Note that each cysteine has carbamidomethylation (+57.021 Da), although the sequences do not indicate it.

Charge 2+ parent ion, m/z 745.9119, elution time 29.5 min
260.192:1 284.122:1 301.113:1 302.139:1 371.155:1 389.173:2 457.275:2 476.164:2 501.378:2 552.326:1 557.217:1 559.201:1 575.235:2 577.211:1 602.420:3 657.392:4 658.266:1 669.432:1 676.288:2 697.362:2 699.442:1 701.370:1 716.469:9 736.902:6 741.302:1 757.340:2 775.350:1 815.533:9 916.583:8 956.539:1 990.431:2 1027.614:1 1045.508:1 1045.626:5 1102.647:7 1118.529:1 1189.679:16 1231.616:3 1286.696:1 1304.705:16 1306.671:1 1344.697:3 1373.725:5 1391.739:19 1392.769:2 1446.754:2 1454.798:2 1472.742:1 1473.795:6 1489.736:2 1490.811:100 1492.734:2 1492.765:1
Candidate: VSDSGETVNTKILK, firm, 99%
PTMs: none; Formula: C63H111N17O24; Monoisotopic mass: 1489.7988 Da; Precursor mass error: +7.0 ppm; Explained intensity: 86%; Observed mass: 1489.809 Da; Cleavage: one end was not made by the enzyme
Peak assignments:
260.192,y2+
284.122,b3-H2O+
302.139,b3+
371.155,b4-H2O+
389.173,b4+
457.275,NTKI internal
501.378,y4+
557.217,b6-H2O+
575.235,b6+
602.420,y5+
658.266,b7-H2O+
676.288,b7+
699.442,y6-NH3+
716.469,y6+
736.902,prec-H2O++
757.340,b8-H2O+
775.350,b8+
815.533,y7+
916.583,y8+
990.431,b10+
1027.614,y9-H2O+
1045.626,y9+
1102.647,y10+
1118.529,b11+
1189.679,y11+
1231.616,b12+
1286.696,y12-H2O+
1304.705,y12+
1344.697,b13+
1373.725,y13-H2O+
1391.739,y13+
1490.811,prec+

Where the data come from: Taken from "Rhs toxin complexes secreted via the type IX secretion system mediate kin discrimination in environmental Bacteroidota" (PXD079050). The sample analysed here came from Chryseobacterium nematophagum. Recorded for this sample: material: culture supernatant (secreted proteins); genotype: wild type; time: overnight culture; extract: TCA precipitation. Peptides were generated by digestion with trypsin. Data were collected on timsTOF HT.